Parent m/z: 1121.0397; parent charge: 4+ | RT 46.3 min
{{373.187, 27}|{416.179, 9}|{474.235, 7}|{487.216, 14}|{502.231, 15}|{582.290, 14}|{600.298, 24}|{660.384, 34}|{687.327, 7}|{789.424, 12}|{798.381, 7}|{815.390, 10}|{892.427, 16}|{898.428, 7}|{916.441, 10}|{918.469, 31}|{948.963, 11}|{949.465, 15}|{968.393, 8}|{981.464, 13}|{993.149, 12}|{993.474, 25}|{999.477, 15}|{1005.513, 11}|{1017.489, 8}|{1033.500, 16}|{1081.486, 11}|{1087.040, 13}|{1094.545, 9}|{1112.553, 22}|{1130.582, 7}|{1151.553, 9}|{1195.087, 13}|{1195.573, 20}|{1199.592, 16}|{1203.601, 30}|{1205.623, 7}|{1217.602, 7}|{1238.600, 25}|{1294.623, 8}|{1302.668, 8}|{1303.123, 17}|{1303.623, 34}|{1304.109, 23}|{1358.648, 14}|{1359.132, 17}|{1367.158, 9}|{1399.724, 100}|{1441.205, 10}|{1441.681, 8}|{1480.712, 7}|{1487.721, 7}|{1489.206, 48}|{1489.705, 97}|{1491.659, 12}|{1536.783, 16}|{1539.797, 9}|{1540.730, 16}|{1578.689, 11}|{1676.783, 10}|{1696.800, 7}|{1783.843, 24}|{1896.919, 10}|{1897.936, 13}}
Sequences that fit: {"TGQEALSQTTISWTPFQESSEYIISC[Carbamidomethyl]HPVGIDEEPLQFR": 0.99}
Chemical formula: C198H298N50O67S; Monoisotopic mass: 4480.1169 Da; Error: +2.9 ppm; Cleavages seen: 29 of 38; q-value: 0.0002
Peak assignments:
* 1399.724 = y12
* 1489.705 = y25^2 13C
* 1489.206 = y25^2
* 660.384 = y5
* 1303.623 = y22^2 13C
* 918.469 = y7
* 1203.601 = y10
* 373.187 = int. PFQ
* 1238.600 = y21^2
* 600.298 = b6
* 1783.843 = y15
* 1112.553 = b11-H2O
* 1303.123 = y22^2
* 1033.500 = y8
* 1536.783 = y13
* 1199.592 = b12-H2O
* 892.427 = y15^2
* 949.465 = y16^2 13C
* 999.477 = b10-H2O
* 502.231 = int. PFQE
* 487.216 = b5
* 1358.648 = y23-NH3^2
* 582.290 = b6-H2O
* 1897.936 = y32^2
* 1195.087 = y20^2
* 1087.040 = y18^2
* 993.149 = y25^3
* 789.424 = y6
* 948.963 = y16^2
* 1005.513 = y17^2
* 815.390 = b8
* 1896.919 = y16
* 916.441 = b9
* 1367.158 = y23^2
* 1151.553 = y19^2
* 416.179 = b4
* 1294.623 = y33^3
* 1017.489 = b10
* 1441.681 = y37^3
* 1302.668 = y11
* 1487.721 = b14-NH3
* 1480.712 = y25-NH3^2
* 1130.582 = b11
* 687.327 = b7
* 474.235 = int. TPFQ
* 898.428 = b9-H2O
* 1696.800 = y14
* 1217.602 = b12

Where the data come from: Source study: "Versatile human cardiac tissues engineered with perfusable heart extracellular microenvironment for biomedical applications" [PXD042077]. Species: Sus scrofa domesticus. Recorded for this sample: material: decellularized heart extracellular matrix hydrogel. Enzymatic digestion was performed using trypsin. Spectra from Q Exactive HF, fragmentation method HCD.